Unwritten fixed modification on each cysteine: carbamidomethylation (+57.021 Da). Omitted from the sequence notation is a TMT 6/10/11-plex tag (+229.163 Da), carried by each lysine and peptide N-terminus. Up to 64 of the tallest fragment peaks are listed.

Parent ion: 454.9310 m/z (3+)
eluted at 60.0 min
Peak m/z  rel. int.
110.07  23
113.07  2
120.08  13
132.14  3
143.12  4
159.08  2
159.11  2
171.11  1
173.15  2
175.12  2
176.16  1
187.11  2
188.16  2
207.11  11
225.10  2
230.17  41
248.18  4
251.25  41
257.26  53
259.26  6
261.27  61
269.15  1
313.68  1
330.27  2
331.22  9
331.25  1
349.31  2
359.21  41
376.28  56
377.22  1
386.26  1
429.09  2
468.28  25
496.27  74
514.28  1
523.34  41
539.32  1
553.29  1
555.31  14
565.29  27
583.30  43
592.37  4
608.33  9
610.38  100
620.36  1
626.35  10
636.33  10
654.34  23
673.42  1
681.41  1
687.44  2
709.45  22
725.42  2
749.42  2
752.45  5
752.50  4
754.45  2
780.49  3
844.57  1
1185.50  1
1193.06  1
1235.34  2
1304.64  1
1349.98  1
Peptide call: EHSAVSFK
Assignment confidence: confident
Modified residues: only the fixed ones | Formula: C56[13C]8H101N13[15N]2O17 | Mass error: +0.2 ppm | Species: Mytilus galloprovincialis | Order taken from the database: none
Identified fragments: y3 (610.38); b2 (496.27); y1 (376.28); b3 (583.30); y2 (523.34); intact tag (230.17); b1 (359.21); b3-18 (565.29); a2 (468.28); H immonium (110.07); b4 (654.34); y4 (709.45); a3 (555.31); F immonium (120.08); b4-18 (636.33); a4 (626.35); a1 (331.22); y3-18 (592.37); int(AV-28) (143.12); y5 (780.49); int(SA) (159.08); int(VS) (187.11); int(HS) (225.10); int(VS-28) (159.11); int(AV) (171.11)

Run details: This sample is of Mytilus galloprovincialis origin. Conditions of this sample: run type: fraction series; material: gills; mixed conditions: control, solvent control (acetone) and TDCPP 10 µg/L at 7 and 28 days; extract: high pH reversed-phase peptide fraction; fraction: fraction 7. The digest was prepared with trypsin. Instrument for these spectra: LTQ Orbitrap Elite.